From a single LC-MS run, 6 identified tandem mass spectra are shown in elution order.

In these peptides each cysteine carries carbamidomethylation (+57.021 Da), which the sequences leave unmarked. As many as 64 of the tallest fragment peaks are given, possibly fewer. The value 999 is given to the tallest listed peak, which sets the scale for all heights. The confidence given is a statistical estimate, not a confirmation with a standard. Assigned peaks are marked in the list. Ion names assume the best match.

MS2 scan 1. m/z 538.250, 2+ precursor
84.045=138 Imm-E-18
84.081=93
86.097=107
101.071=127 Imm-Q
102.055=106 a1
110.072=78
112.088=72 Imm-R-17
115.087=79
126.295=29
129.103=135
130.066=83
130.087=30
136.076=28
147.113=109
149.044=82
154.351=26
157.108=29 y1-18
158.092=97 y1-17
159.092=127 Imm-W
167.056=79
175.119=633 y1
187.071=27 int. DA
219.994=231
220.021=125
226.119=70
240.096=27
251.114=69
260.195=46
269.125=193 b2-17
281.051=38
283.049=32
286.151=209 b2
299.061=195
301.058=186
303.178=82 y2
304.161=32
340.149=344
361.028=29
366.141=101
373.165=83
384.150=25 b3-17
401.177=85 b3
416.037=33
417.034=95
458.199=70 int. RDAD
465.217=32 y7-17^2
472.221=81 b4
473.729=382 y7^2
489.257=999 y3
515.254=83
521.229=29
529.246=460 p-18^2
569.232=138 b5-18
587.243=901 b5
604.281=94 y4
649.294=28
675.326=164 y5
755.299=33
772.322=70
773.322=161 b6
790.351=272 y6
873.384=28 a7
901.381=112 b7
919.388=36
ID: ERDADWQR [99%]
Order taken from the database: none

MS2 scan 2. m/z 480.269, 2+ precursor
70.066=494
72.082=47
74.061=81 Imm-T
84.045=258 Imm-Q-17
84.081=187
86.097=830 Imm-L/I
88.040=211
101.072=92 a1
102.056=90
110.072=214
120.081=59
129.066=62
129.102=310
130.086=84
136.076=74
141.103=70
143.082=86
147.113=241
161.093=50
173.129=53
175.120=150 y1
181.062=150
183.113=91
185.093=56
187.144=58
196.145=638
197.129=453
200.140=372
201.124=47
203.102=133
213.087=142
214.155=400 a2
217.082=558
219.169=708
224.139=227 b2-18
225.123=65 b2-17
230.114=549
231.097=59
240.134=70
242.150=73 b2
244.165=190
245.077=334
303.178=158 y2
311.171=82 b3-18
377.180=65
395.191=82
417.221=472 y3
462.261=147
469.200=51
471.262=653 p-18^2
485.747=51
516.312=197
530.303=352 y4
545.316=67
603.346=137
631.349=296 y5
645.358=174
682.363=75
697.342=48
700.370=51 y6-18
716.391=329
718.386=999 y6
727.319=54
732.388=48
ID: QLSTLNQR [99%]
Order taken from the database: Q1-L2

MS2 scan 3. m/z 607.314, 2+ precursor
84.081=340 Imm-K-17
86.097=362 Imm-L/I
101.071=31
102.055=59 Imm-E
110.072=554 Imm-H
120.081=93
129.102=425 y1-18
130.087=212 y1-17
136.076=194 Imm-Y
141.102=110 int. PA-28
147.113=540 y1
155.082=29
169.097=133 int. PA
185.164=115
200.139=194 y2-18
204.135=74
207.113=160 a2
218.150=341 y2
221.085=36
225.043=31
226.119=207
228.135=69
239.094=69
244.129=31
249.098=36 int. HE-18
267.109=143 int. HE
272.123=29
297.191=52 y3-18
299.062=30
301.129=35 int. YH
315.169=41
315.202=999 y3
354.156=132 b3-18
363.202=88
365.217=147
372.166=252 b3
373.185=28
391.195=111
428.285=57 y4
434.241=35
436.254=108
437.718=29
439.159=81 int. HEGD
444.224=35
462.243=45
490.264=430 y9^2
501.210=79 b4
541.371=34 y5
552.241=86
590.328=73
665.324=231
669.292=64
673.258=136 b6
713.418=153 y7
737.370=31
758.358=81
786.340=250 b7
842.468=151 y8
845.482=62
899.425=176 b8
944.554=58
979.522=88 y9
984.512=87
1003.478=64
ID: AYHEGDLLPAK [99%]
Order taken from the database: A1-Y2, G5-D6

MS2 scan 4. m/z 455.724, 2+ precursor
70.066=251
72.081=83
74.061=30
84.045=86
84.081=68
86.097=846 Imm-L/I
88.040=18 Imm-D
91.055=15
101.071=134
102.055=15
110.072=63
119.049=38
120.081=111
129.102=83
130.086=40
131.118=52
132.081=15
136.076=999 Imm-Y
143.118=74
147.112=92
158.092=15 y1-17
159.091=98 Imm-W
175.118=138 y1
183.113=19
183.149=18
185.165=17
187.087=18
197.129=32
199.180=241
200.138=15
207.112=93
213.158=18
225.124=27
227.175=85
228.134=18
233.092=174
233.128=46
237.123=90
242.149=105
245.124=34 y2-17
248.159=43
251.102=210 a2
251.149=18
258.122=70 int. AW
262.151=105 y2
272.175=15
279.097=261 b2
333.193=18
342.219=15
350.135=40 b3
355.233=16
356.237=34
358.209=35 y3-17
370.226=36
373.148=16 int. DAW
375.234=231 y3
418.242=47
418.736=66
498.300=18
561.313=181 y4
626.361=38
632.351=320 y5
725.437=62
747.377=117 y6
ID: YDAWLSR [99%]
Order taken from the database: none

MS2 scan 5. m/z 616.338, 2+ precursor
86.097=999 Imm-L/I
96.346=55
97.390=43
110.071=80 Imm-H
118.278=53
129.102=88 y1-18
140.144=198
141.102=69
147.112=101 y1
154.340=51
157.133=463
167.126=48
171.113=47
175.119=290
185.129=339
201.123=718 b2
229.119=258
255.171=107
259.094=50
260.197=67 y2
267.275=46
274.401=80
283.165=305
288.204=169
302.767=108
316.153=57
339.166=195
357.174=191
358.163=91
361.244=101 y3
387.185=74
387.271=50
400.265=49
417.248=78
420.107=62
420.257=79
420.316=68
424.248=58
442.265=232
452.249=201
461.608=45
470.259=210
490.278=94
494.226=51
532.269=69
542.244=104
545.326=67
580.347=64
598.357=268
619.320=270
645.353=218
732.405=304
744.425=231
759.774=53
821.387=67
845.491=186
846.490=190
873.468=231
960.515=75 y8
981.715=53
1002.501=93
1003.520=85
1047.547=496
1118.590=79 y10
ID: LSAVHAYETLK [99%]
Order taken from the database: V4-E8
Another precursor seems to contribute: DLEEVLDEIR (2+), giving 175.119 y1, 229.119 b2, 288.204 y2, 358.163 b3, 417.248 y3, 532.269 y4, 645.353 y5, 744.425 y6, 873.468 y7

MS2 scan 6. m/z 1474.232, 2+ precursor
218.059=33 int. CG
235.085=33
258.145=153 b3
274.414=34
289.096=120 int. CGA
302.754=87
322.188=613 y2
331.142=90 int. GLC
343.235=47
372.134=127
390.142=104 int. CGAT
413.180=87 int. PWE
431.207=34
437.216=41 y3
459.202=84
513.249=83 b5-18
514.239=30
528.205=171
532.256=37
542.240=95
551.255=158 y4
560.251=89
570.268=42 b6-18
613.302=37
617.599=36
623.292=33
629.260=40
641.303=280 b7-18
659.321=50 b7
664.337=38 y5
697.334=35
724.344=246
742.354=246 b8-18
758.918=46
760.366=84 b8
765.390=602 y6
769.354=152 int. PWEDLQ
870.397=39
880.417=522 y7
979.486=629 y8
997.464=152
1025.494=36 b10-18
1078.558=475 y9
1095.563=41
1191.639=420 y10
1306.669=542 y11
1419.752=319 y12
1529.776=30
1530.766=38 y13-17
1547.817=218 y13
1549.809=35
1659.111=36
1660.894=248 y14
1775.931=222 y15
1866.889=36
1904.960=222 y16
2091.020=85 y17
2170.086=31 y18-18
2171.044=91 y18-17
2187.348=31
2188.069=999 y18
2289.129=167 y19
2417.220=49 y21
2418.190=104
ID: TVGLCGATPWEDLQIDIVVDTINDFR [99%]
Order taken from the database: T1-G3, L4-C5, G6-A7, F25-R26

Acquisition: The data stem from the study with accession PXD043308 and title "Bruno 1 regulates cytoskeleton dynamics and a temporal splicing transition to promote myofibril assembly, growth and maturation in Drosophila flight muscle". Sample source (organism): Drosophila melanogaster. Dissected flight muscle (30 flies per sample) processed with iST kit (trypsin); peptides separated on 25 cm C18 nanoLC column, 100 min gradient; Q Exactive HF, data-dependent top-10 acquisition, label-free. The digest was prepared with trypsin. Fragmentation was carried out by HCD, with Q Exactive HF as the instrument.